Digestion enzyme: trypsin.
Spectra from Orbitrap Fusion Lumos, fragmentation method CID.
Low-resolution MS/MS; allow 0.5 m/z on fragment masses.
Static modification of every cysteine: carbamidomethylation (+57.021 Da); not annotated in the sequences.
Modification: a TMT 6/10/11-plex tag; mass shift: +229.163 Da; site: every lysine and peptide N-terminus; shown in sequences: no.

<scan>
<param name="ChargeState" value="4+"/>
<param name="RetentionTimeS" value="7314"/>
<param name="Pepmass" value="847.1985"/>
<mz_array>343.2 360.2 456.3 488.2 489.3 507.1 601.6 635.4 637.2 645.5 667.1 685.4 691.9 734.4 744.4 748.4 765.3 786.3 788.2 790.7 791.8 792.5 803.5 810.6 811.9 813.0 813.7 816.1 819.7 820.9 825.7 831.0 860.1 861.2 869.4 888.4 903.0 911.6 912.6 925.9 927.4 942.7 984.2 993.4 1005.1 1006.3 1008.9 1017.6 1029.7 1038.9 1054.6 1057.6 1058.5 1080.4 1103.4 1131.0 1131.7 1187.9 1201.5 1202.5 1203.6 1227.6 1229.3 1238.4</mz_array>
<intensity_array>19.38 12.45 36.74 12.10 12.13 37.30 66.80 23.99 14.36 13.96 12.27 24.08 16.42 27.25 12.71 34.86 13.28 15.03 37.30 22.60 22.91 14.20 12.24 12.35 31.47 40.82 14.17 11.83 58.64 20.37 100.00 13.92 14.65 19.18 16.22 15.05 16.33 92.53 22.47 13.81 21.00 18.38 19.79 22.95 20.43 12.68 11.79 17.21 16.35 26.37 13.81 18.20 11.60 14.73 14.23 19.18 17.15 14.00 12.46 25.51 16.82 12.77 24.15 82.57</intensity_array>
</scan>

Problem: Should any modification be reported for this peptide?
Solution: Yes, it has oxidation on M16.

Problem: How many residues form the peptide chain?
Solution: It has 24 residues.

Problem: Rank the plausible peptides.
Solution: QHFIQEEQILEIDCTM[+15.9949]LTPEPVLK (0.99)

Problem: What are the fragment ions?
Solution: y2 (489.3), y4 (685.4), y6 (911.6), y6++ (456.3), b8++ (635.4), b9++ (691.9), b10++ (748.4), b11++ (813.0), b12++ (869.4), b13++ (927.4), b15++ (1057.6), b16++ (1131.0), b18++ (1238.4), b6++ or y7++ (507.1), y18++ or b17++ (1187.9), y6 isotope (912.6)

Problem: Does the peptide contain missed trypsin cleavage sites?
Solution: None.

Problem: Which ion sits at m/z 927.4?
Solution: The signal at m/z 927.4 is annotated b13++: the first 13 residues (QHFIQEEQILEID), charge 2+.

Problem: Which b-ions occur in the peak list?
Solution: b8, b9, b10, b11, b12, b13, b15, b16 and b18.

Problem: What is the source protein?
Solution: Glycine--tRNA ligase (GARS1, P41250), residues 167 to 190.